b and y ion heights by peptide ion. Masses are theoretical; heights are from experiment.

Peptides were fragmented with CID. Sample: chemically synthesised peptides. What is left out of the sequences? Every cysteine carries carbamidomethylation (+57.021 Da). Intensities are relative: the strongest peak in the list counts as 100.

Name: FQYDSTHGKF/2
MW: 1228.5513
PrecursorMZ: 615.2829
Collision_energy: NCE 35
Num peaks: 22
276.134 52 b2
294.181 3 y2
295.158 1 y5^2
351.203 11 y3
396.188 1 y7^2
439.198 7 b3
440.185 2 b7^2
477.719 6 y8^2
488.262 9 y4
532.743 53 b9^2
541.749 37 y9^2
554.225 10 b4
589.309 14 y5
641.257 1 b5
676.341 22 y6
742.304 2 b6
791.368 22 y7
879.363 15 b7
936.385 10 b8
954.432 100 y8
1064.480 2 b9
1082.490 2 y9

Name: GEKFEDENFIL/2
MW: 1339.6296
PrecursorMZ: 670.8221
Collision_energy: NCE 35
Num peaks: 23
245.186 14 y2
296.142 2 b5^2
315.166 5 b3
392.254 5 y3
418.177 1 b7^2
462.235 2 b4
475.199 2 b8^2
506.297 10 y4
548.733 25 b9^2
577.790 4 y9^2
591.277 61 b5
605.275 100 b10^2
635.340 8 y5
642.311 19 y10^2
706.304 8 b6
750.367 8 y6
835.347 15 b7
879.409 3 y7
949.390 7 b8
1026.478 5 y8
1096.458 50 b9
1154.573 3 y9
1209.542 6 b10

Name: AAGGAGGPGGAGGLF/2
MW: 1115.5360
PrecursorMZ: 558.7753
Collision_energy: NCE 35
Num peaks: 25
166.086 15 y1
200.103 1 b3
257.124 3 b4
279.170 6 y2
328.162 13 b5
336.192 2 y3
385.183 12 b6
393.213 13 y4
442.204 8 b7
464.250 7 y5
521.272 10 y6
578.293 4 y7
596.279 7 b9
653.300 5 b10
675.346 18 y8
724.337 20 b11
732.367 18 y9
781.359 9 b12
789.389 29 y10
838.380 34 b13
860.426 6 y11
917.448 3 y12
951.464 100 b14
974.469 1 y13
1045.506 1 y14

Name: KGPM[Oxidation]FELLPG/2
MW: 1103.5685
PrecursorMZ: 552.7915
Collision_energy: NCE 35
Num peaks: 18
173.092 24 y2
186.124 1 b2
283.176 1 b3
286.176 1 y3
399.260 1 y4
410.207 1 b7^2
430.212 1 b4
466.749 4 b8^2
515.276 7 b9^2
528.303 1 y5
577.280 1 b5
675.371 1 y6
706.323 1 b6
819.407 3 b7
822.407 1 y7
919.459 1 y8
932.491 100 b8
976.481 1 y9